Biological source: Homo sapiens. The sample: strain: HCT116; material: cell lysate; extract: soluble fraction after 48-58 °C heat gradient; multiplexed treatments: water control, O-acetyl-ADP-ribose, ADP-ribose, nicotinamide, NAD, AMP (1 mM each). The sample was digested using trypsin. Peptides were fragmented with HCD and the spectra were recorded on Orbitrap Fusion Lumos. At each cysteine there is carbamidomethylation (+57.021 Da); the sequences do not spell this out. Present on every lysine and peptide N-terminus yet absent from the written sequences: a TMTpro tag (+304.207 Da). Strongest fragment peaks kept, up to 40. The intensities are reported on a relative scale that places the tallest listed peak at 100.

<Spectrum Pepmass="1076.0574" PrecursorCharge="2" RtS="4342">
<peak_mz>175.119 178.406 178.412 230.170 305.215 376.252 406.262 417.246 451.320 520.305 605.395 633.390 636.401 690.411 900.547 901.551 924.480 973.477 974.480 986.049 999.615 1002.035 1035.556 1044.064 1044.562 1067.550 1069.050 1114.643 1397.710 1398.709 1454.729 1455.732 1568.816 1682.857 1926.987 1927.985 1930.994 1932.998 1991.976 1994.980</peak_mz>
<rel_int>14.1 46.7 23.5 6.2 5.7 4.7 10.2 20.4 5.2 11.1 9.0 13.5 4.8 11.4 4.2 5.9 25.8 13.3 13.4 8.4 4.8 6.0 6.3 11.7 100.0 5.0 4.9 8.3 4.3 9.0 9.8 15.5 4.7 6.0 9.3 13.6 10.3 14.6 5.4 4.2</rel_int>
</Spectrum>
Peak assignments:
ion	m/z
y1	175.12
y3	417.25
b1	406.26
b2	520.31
b3	633.39
b4	690.41
b6	900.55
b7	999.62
b8	1114.64
y8-CH4SO	973.48
y12-CH4SO	1397.71
y13-CH4SO	1454.73
a3	605.40
precursor-CH4SO 2+	1044.06
precursor-NH3 2+	1067.55
tag ion	305.22
y8-CH4SO isotope	974.48
y13-CH4SO isotope	1455.73
Possible peptides:
- TNLGPIVDM[Oxidation]CVVDLER (0.99)
Modifications: oxidation on M9
Calculated monoisotopic mass: 2150.1036 Da
Explained intensity: 36%
Bond coverage: 9 of 15
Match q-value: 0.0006
Taxon: Homo sapiens
Specificity: one end was not made by the enzyme
Residues the ladder does not order: P5-I6, M9-D13, L14-E15